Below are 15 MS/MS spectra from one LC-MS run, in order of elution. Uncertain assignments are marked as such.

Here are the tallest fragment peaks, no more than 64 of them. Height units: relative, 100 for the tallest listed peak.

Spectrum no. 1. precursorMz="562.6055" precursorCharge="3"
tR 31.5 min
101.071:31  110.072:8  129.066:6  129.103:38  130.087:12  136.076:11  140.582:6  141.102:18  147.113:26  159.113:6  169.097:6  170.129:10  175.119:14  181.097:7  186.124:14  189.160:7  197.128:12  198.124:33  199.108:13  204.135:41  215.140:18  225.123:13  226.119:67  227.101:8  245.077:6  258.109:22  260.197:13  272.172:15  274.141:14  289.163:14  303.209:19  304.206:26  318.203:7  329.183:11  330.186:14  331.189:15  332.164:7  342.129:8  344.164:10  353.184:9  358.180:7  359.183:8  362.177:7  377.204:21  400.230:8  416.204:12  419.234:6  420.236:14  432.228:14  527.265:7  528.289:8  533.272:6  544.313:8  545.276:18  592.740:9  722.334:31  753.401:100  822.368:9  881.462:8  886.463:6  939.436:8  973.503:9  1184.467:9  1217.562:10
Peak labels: Imm-H 110.07; y_1-H2O 129.10; y_1-NH3 130.09; y_1 147.11; b_2-NH3 226.12; y_2 260.20; y_13²⁺ 722.33; y_8 886.46; y_9 973.50; y_11 1217.56
Suggested sequence: GK[+57.0215]PEDESSSSHVEIK
Estimated probability: 0.30

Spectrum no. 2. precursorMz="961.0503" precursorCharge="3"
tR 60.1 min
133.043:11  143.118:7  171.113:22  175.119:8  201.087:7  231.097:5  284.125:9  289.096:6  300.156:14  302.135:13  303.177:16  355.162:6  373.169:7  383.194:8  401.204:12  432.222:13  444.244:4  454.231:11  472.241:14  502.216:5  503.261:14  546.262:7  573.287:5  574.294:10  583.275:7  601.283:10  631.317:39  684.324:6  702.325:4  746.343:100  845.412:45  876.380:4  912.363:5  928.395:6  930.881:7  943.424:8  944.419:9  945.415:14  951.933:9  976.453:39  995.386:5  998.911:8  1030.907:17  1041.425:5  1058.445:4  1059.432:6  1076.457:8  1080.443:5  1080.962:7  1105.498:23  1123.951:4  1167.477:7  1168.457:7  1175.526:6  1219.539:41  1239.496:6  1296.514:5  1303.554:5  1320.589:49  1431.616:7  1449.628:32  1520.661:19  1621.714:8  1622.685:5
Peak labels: Imm-C(cam) 133.04; y_1 175.12; b_3 289.10; y_5 546.26; y_16²⁺ 930.88; y_17²⁺ 995.39; y_18-CH4SO²⁺ 998.91; y_18²⁺ 1030.91; y_9 1041.43; b_12-H2O 1059.43; y_19²⁺ 1080.44; y_20²⁺ 1123.95; y_21²⁺ 1167.48; y_23²⁺ 1239.50; y_24²⁺ 1296.51
Suggested sequence: GAC[+57.0215]NGSSSVAEGDIEEM[+15.9949]EHQDDGQEGR via the M+1 peak
Estimated probability: 0.90
Theoretical neutral mass: 2879.1206 Da; Cleavages seen: 11 of 26

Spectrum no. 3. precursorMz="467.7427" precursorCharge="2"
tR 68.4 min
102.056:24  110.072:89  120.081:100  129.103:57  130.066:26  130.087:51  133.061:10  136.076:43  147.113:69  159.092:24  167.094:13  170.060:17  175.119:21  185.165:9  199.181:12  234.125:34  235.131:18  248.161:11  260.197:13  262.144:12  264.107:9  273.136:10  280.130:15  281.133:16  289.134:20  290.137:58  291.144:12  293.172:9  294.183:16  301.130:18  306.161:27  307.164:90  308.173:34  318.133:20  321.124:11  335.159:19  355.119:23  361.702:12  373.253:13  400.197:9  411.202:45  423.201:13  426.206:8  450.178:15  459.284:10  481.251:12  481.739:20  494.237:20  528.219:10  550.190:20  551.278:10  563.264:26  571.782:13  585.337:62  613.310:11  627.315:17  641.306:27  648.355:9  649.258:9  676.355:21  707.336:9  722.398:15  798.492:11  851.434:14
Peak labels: Imm-H 110.07; Imm-F 120.08; y_1-H2O 129.10; y_1-NH3 130.09; y_1 147.11; y_2 294.18; b_2 308.17; y_6²⁺ 411.20; b_3 423.20; b_4 494.24; int H[+57.0215]DAF 528.22; a_5 613.31; y_5 627.32; b_5 641.31
Suggested sequence: LH[+57.0215]DAFFK
Estimated probability: 0.75

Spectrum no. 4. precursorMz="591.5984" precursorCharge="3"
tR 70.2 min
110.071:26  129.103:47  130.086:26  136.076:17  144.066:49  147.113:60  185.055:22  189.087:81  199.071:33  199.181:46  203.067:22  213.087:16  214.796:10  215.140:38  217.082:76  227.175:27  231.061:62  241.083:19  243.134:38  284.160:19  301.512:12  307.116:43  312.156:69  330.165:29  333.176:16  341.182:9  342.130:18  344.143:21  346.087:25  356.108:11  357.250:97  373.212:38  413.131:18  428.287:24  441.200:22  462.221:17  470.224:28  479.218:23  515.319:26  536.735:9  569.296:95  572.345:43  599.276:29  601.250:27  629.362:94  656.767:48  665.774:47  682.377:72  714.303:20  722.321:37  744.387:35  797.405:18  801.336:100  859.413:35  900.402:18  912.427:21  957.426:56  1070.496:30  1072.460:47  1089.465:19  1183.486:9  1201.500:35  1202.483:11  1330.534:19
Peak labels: Imm-H 110.07; y_1-H2O 129.10; y_1-NH3 130.09; y_1 147.11; int SD-H2O 185.06; a_2 189.09; b_2-H2O 199.07; int LL-CO 199.18; int SD 203.07; int TL 215.14; b_2 217.08; int LL 227.18; int LE 243.13; b_3-H2O 312.16; b_3 330.17; y_3 333.18; y_4 462.22; y_9²⁺ 479.22; y_10²⁺ 536.74; y_5 599.28; y_11²⁺ 601.25; y_12-H2O²⁺ 656.77; y_12²⁺ 665.77; y_6 714.30; y_13²⁺ 722.32; y_7 801.34; y_8 900.40; y_9 957.43; y_10 1072.46; y_11-H2O 1183.49; y_11 1201.50; y_12 1330.53
Suggested sequence: DTLLEEN[+0.9840]GVSDHEGEK
Estimated probability: 0.99
Theoretical neutral mass: 1771.7748 Da; Cleavages seen: 13 of 15; Taxon: Gallus gallus

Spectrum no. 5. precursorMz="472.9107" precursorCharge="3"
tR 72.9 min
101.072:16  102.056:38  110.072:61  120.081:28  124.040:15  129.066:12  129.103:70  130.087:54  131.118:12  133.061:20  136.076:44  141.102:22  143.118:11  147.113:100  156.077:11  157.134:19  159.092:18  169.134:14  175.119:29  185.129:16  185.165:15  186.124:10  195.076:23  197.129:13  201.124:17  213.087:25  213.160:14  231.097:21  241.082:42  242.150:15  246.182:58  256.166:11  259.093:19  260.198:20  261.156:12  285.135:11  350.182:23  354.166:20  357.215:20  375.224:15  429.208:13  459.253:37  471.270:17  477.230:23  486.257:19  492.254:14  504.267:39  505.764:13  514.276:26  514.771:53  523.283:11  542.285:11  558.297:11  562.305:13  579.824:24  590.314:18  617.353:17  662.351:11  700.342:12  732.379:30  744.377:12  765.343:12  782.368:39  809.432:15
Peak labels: Imm-Q 101.07; a_1 102.06; y_1-H2O 129.10; y_1-NH3 130.09; y_1 147.11; a_2 231.10; b_2-H2O 241.08; int LQ 242.15; y_2 246.18; b_2 259.09; b_3-H2O 354.17; y_3-H2O 357.22; y_3 375.22; int QK[+57.0215]D 429.21; y_7²⁺ 459.25; y_4-H2O 486.26; y_4 504.27; y_8-H2O²⁺ 514.28; y_8-NH3²⁺ 514.77; y_8²⁺ 523.28; y_9²⁺ 579.82; y_5 617.35; y_6 732.38; b_6-H2O 782.37
Suggested sequence: EELQK[+57.0215]DLEEVK
Estimated probability: 0.75

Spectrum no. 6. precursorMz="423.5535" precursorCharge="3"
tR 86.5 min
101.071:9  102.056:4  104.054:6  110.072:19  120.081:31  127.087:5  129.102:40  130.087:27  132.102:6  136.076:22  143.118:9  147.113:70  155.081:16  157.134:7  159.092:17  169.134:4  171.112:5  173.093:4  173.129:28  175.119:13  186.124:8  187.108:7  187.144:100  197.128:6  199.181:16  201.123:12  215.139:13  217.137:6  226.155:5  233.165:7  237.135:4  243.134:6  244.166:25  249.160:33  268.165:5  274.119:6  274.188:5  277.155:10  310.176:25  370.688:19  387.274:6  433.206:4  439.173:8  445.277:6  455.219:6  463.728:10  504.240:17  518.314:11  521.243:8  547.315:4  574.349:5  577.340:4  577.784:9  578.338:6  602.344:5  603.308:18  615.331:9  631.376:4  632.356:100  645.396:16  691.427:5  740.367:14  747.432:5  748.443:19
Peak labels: Imm-H 110.07; y_1-H2O 129.10; y_1-NH3 130.09; y_1 147.11; Imm-W 159.09; a_2 199.18; y_7²⁺ 370.69; y_4 433.21; int DWH 439.17; y_8-NH3²⁺ 455.22; y_8²⁺ 463.73; y_5 504.24; y_9²⁺ 521.24; y_10²⁺ 577.78; y_6 603.31; y_7 740.37
Suggested sequence: ILDWHVANGDK via the M+1 peak
Estimated probability: 0.99
Theoretical neutral mass: 1266.6357 Da; Cleavages seen: 8 of 10

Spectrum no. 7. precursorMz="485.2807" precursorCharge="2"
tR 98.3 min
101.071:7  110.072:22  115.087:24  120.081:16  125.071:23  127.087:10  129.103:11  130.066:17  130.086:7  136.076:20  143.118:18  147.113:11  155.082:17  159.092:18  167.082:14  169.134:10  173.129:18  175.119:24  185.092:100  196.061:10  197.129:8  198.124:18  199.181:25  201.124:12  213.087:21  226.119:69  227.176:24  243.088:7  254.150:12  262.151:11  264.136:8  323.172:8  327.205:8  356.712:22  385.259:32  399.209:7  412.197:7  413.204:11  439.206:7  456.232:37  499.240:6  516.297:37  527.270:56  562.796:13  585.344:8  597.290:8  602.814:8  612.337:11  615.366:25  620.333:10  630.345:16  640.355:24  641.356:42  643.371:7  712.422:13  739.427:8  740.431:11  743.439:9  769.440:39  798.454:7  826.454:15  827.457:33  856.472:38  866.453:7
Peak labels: a_2 173.13; y_1 175.12; b_2 201.12; int GPV 254.15; y_6²⁺ 356.71; y_3 385.26; y_4 516.30; y_5 615.37; y_6 712.42; y_7 769.44; y_8 856.47
Suggested sequence: LSGPVMPIR
Estimated probability: 0.99
Theoretical neutral mass: 968.5477 Da; Cleavages seen: 7 of 8; Taxon: Gallus gallus

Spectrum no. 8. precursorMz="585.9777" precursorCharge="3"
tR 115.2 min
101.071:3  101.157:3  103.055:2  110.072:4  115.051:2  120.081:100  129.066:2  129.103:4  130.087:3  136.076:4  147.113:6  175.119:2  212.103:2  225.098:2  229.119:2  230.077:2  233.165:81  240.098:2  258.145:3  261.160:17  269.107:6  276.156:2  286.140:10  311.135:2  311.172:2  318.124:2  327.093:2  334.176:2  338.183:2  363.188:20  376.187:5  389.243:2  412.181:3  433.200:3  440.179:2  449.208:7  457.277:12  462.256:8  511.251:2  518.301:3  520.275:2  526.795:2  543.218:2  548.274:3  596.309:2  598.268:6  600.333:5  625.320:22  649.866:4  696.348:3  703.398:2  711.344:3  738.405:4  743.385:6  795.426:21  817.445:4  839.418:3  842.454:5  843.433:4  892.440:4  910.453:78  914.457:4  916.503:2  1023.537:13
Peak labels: b_2 115.05; Imm-F 120.08; y_1-H2O 129.10; y_1-NH3 130.09; y_1 147.11; b_3 230.08; int PNV 311.17; b_4-NH3 327.09; b_5-NH3 440.18; y_4 457.28; y_10²⁺ 526.80; y_11²⁺ 600.33; y_12²⁺ 649.87
Suggested sequence: GGDNLVFGIRPGDPNVK via the M+1 peak
Estimated probability: 0.90
Theoretical neutral mass: 1753.9111 Da; Cleavages seen: 7 of 16; Taxon: Gallus gallus

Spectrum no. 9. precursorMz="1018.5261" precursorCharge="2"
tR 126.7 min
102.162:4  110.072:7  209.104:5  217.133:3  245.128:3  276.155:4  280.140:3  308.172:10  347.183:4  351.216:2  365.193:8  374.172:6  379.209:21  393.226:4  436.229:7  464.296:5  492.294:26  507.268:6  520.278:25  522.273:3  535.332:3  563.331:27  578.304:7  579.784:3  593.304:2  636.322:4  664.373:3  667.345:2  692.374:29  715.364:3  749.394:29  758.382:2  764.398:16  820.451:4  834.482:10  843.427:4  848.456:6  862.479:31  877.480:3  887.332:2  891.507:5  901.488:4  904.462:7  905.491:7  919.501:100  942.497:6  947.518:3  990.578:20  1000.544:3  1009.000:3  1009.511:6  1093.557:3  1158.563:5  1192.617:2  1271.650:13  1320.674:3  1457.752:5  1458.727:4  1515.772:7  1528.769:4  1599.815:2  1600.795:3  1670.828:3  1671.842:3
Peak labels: Imm-H 110.07; y_2 276.16; int HAA 280.14; b_3-H2O 347.18; b_3 365.19; int PFE 374.17; int IHAA 393.23; b_4 436.23; b_5 507.27; y_4 520.28; b_6 578.30; b_11²⁺ 579.78; b_12²⁺ 636.32; y_5 667.35; b_7 715.36; b_14²⁺ 758.38; y_6 764.40; b_8 843.43; y_7 877.48; y_16²⁺ 904.46; b_9 942.50; p-NH3²⁺ 1009.51; y_9 1093.56; b_11 1158.56; y_10 1192.62; b_12 1271.65; y_11 1320.67; y_12 1457.75; b_14 1515.77; y_13 1528.77; y_14 1599.82
Suggested sequence: NIHAAAHQVSELPFPFEK via the M+1 peak
Estimated probability: 0.99
Theoretical neutral mass: 2034.0323 Da; Cleavages seen: 13 of 17; Taxon: Gallus gallus

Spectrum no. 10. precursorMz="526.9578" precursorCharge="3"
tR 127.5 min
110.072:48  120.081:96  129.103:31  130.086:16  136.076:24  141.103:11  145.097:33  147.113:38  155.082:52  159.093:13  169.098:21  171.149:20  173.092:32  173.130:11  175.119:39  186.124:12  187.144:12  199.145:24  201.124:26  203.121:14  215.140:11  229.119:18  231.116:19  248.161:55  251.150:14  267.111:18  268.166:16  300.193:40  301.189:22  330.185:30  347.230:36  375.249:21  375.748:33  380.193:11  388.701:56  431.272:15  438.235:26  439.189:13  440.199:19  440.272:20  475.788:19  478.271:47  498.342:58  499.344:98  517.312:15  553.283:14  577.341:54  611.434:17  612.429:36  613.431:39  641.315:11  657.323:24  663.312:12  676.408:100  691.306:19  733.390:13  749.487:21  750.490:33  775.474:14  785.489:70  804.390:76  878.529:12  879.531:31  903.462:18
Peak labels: Imm-F 120.08; y_1-H2O 129.10; y_1-NH3 130.09; y_1 147.11; a_2 201.12; b_2 229.12; y_2 248.16; int VVM 330.19; y_3 347.23; y_4 478.27; y_5 577.34; b_5 657.32; y_6 676.41; y_12²⁺ 733.39; y_7 775.47; b_6 804.39; b_7 903.46
Suggested sequence: IDEK[+57.0215]NFVVVMVTK
Estimated probability: 0.65
Runners-up: IDE[+57.0215]KNFVVVMVTK, 0.05
Too few site-determining ions to place the modification firmly.

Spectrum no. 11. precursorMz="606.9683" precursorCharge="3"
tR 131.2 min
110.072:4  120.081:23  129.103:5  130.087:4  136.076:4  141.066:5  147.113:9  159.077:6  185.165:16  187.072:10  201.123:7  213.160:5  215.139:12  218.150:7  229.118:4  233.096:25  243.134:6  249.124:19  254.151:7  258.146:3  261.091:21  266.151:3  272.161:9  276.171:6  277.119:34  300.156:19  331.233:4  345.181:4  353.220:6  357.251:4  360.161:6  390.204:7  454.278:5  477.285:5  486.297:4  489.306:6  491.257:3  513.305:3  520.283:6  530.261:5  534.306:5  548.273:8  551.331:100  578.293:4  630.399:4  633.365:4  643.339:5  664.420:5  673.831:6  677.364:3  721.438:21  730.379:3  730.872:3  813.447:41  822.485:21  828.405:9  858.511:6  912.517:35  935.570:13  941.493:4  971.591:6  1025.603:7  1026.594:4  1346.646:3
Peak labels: Imm-H 110.07; Imm-F 120.08; y_1-H2O 129.10; y_1-NH3 130.09; y_1 147.11; y_2-H2O 258.15; y_13²⁺ 673.83; y_14²⁺ 730.38; y_7 828.41; y_8 941.49; y_13 1346.65
Suggested sequence: C[+57.0215]VVIGGSGFLGQHMVEK via the M+1 peak
Estimated probability: 0.65

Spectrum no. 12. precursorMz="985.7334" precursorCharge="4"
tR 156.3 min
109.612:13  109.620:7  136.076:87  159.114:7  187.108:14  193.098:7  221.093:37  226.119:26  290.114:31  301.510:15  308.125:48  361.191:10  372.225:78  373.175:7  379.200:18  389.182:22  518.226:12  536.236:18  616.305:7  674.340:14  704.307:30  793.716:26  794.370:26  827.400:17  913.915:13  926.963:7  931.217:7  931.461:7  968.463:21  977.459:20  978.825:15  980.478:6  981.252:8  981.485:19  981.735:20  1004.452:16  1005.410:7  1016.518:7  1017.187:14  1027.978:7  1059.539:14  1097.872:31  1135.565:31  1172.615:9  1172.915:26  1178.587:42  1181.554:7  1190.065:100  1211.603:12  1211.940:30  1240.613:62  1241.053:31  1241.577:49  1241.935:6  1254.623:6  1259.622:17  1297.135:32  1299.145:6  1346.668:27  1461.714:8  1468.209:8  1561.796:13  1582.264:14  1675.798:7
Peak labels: Imm-Y 136.08; int SV-CO 159.11; int SV 187.11; a_2 193.10; b_2 221.09; int PQ 226.12; b_3-H2O 290.11; b_3 308.13; y_3 372.23; int GSVE 373.18; b_4-H2O 389.18; b_5-H2O 518.23; b_5 536.24; b_11-NH3²⁺ 616.31; b_12²⁺ 674.34; y_6 704.31; y_20³⁺ 793.72; y_21³⁺ 827.40; y_16²⁺ 977.46; y_25³⁺ 978.83; p-H2O⁴⁺ 981.25; p-NH3⁴⁺ 981.49; p-NH3⁴⁺ M+1 981.74; y_8 1005.41; y_26³⁺ 1016.52; y_27³⁺ 1059.54; y_28³⁺ 1097.87; y_29³⁺ 1135.57; y_30³⁺ 1178.59; y_20-NH3²⁺ 1181.55; y_20²⁺ 1190.07; y_31³⁺ 1211.60; y_31³⁺ M+1 1211.94; y_32³⁺ 1240.61; y_33³⁺ 1259.62; y_22²⁺ 1297.14; y_23²⁺ 1346.67; b_14 1561.80
Suggested sequence: YGSVEIDELGK[+57.0215]VLTPTQVQHRPTSIEWDGC[+57.0215]DPQK
Estimated probability: 0.60
Runners-up: YGSVEIDE[+57.0215]LGKVLTPTQVQHRPTSIEWDGC[+57.0215]DPQK, 0.05
Too few site-determining ions to place the modification firmly.

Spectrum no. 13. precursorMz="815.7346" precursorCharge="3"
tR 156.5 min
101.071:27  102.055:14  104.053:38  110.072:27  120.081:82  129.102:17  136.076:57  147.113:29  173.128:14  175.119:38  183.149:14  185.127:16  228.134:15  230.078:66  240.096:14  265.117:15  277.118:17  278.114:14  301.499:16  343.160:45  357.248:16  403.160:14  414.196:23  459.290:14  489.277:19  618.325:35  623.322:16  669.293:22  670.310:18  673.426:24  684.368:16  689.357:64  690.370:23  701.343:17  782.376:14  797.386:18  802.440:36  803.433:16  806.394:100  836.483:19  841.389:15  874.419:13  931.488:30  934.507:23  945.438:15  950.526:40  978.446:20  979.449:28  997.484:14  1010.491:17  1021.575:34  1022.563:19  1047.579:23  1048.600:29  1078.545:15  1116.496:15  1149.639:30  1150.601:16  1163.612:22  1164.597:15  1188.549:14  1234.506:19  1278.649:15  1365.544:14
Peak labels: Imm-Q 101.07; Imm-E 102.06; Imm-M 104.05; Imm-F 120.08; y_1-H2O 129.10; Imm-Y 136.08; y_1 147.11; b_2 230.08; b_3 343.16; b_4 414.20; y_4 459.29; b_6 670.31; y_6 673.43; y_7 836.48; y_8 950.53; y_9 1021.58; y_10 1149.64; y_11 1278.65
Suggested sequence: DNLAQQSFNM[+15.9949]EQANYTIQALK via the M+2 peak
Estimated probability: 0.85
Theoretical neutral mass: 2442.1485 Da; Cleavages seen: 12 of 20; Taxon: Gallus gallus

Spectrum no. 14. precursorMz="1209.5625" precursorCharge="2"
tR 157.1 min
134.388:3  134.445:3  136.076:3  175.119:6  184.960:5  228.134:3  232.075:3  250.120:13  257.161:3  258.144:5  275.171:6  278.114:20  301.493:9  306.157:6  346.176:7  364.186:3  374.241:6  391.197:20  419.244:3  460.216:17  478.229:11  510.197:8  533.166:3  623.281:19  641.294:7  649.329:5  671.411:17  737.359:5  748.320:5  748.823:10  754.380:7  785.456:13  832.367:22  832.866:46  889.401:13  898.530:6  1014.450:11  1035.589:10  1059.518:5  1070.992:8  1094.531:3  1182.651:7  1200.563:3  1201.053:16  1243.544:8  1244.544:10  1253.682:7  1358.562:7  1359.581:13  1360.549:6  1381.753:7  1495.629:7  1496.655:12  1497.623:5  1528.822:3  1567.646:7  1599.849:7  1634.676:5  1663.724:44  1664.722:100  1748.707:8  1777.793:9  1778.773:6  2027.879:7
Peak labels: Imm-Y 136.08; y_1 175.12; a_2 250.12; b_2 278.11; y_2 306.16; int YLS-H2O 346.18; int YLS 364.19; b_3 391.20; y_3 419.24; b_4-H2O 460.22; b_4 478.23; b_5-H2O 623.28; b_5 641.29; y_5 649.33; b_6-NH3 737.36; y_12²⁺ 748.32; y_12²⁺ M+1 748.82; b_6 754.38; y_14²⁺ 832.37; y_14²⁺ M+1 832.87; b_9 1059.52; y_10 1243.54; y_10 M+1 1244.54; y_11 1358.56; y_12 1495.63; y_14 1663.72; y_14 M+1 1664.72
Suggested sequence: NYLSYLPAHDC[+57.0215]SAFETEIMR via the M+1 peak
Estimated probability: 0.90
Theoretical neutral mass: 2416.0828 Da; Cleavages seen: 12 of 19; Taxon: Gallus gallus

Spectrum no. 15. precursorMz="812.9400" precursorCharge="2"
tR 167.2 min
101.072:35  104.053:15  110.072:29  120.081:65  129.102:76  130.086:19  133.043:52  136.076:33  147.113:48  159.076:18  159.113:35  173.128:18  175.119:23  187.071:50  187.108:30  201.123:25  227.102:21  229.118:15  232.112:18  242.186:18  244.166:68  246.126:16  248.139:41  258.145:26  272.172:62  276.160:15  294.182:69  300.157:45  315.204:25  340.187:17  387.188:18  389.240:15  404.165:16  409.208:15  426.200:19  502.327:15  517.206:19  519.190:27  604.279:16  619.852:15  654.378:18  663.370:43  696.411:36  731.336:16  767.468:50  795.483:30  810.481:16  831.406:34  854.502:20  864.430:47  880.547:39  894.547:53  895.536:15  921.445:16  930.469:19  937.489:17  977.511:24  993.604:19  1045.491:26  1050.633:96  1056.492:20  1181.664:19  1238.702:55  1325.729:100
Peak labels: Imm-M 104.05; Imm-H 110.07; y_1-H2O 129.10; y_1-NH3 130.09; y_1 147.11; a_2 159.08; int IS-CO 173.13; b_2 187.07; int IS 201.12; y_2-H2O 258.15; y_2 276.16; b_3 300.16; b_4 387.19; y_3 389.24; b_5-H2O 426.20; y_4 502.33; y_11²⁺ 619.85; y_12²⁺ 663.37; y_5 696.41; b_8 731.34; y_6 795.48; y_7 894.55; y_8 993.60; y_9 1050.63; y_10 1181.66; y_11 1238.70; y_12 1325.73
Suggested sequence: DAISGMGVVVH[+57.0215]IIEK
Estimated probability: 0.90
Theoretical neutral mass: 1623.8654 Da; Cleavages seen: 13 of 14; Taxon: Gallus gallus

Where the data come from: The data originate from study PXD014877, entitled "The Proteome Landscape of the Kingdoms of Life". Sample details: organism: Gallus gallus; fraction: high-pH fraction 7. The peptides result from digestion with trypsin. These are HCD spectra acquired on Q Exactive.